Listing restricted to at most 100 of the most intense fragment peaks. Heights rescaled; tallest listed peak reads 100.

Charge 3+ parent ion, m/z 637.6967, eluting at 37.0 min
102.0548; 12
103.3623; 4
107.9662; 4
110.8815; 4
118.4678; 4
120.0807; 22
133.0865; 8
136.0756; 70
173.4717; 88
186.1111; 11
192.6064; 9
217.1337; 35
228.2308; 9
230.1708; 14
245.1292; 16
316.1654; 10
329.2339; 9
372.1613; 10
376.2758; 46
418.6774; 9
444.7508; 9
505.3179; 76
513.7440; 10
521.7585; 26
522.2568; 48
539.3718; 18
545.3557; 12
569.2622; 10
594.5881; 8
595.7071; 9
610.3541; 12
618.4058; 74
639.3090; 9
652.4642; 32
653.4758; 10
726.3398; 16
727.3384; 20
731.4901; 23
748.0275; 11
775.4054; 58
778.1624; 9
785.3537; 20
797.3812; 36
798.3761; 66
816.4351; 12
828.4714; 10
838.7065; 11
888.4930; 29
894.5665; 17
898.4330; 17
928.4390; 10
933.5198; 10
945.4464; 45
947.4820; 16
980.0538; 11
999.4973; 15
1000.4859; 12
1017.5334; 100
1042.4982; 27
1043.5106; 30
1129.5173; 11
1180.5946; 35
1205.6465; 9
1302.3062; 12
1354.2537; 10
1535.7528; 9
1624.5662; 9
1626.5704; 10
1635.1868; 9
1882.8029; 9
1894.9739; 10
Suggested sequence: (+229.16)-TITDDLEYLIEK(+229.16)
ID confidence: almost certain
Elemental formula: C81[13C]8H145N15[15N]2O28
Precursor mass error: +1.5 ppm
Matched intensity: 37%
Bond coverage: 8 of 11
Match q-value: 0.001
Precursor neutral mass: 1910.068 Da
Residues the ladder does not order: T1-T3
Peak labels: 102.0548 imm(E), 136.0756 imm(Y), 230.1708 cleaved tag, 376.2758 y1, 505.3179 y2, 545.3557 b3, 618.4058 y3, 731.4901 y4, 775.4054 b5, 888.4930 b6, 894.5665 y5, 1017.5334 b7, 1180.5946 b8

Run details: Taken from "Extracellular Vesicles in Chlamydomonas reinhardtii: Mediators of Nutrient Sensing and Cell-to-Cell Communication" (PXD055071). The sample derives from Chlamydomonas reinhardtii. Experimental condition: material: extracellular vesicles from culture medium. The peptides result from digestion with trypsin. Instrument used: Orbitrap Fusion. Fragmentation used: HCD.